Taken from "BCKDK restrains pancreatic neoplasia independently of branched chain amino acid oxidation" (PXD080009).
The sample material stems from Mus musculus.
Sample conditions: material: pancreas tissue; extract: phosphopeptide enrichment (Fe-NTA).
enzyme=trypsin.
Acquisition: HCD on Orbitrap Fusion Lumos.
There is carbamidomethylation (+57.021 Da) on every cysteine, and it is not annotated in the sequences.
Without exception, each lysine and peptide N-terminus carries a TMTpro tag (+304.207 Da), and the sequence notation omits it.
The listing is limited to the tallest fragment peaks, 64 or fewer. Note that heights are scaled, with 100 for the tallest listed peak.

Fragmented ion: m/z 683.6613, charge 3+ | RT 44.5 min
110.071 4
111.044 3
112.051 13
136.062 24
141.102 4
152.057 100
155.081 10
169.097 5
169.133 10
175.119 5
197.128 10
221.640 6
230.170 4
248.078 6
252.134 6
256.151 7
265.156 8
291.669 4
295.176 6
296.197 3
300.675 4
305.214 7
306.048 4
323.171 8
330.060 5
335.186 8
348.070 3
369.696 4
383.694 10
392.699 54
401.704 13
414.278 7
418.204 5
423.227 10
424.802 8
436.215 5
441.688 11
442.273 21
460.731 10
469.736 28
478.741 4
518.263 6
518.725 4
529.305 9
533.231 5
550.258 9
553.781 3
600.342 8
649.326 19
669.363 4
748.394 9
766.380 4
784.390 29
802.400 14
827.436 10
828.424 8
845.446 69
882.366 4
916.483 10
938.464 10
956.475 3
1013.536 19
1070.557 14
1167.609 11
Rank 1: HSAS[Phospho]DPGPAPVVNSSSR
Conf.: 0.99
Also possible: n/a
Calculated monoisotopic mass: 2047.9649 Da
Precursor error: -1.4 ppm
Share of listed intensity explained: 68%
Cleavages seen: 13 of 16
Protein match: Transport and Golgi organization protein 1 homolog (Mia3, Q8BI84)
Protein positions: 1751-1767
Marked peaks: Imm-H = 110.071, PA-CO internal = 141.102, PG internal = 155.081, PA internal = 169.097, PV-CO internal = 169.133, y(1) = 175.119, PV internal = 197.128, b(1)++ = 221.640, PGP internal = 252.134, b(2)-H2O++ = 256.151, b(2)++ = 265.156, b(3)-H2O++ = 291.669, PVV internal = 296.197, b(3)++ = 300.675, tag ion = 305.214, PGPA internal = 323.171, b(4)-H3PO4++ = 335.186, b(5)-H3PO4++ = 392.699, a(1) = 414.278, y(4)-H2O = 418.204, y(8)++ = 423.227, y(4) = 436.215, b(5)++ = 441.688, b(1) = 442.273, b(7)-H3PO4++ = 469.736, b(8)-H3PO4++ = 518.263, b(7)++ = 518.725, b(2) = 529.305, y(5)-NH3 = 533.231, y(5) = 550.258, b(9)-H3PO4++ = 553.781, b(3) = 600.342, y(6) = 649.326, b(4)-H3PO4 = 669.363, y(7) = 748.394, b(5)-H3PO4 = 784.390, y(8)-H2O = 827.436, y(8)-NH3 = 828.424, y(8) = 845.446, b(5) = 882.366, y(9) = 916.483, b(7)-H3PO4 = 938.464, y(10) = 1013.536, y(11) = 1070.557, y(12) = 1167.609